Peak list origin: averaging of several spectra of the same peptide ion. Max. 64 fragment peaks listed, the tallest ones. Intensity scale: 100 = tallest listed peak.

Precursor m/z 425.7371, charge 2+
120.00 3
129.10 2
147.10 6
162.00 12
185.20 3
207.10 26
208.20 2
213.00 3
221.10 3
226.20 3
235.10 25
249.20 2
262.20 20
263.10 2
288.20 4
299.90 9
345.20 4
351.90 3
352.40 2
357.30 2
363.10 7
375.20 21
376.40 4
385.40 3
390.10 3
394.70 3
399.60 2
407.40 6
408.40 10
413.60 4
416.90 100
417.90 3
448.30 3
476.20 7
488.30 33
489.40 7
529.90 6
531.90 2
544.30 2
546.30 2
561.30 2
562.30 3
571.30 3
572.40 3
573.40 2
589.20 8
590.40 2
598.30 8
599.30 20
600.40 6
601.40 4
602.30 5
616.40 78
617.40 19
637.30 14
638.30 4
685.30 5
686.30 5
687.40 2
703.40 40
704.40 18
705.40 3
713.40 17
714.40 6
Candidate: FSQILDK (50%) or FSQLLDK (50%)
Interpreted peaks (top candidate): 129.10 = y1-H2O, 147.10 = y1, 207.10 = a2, 235.10 = b2, 262.20 = y2, 299.90 = y5-H2O(2+), 345.20 = b3-H2O, 363.10 = b3, 375.20 = y3, 376.40 = y3 iso1, 416.90 = precursor-H2O(2+), 476.20 = b4, 488.30 = y4, 489.40 = y4 iso1, 571.30 = b5-H2O, 589.20 = b5, 598.30 = y5-H2O, 599.30 = y5-NH3, 600.40 = y5-NH3 iso1, 616.40 = y5, 617.40 = y5 iso1, 703.40 = y6, 704.40 = b6, 705.40 = b6 iso1

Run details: Sample: Schizosaccharomyces pombe. The technique used to fragment the peptides was CID. The fragment scans are low resolution (about ±0.5 m/z).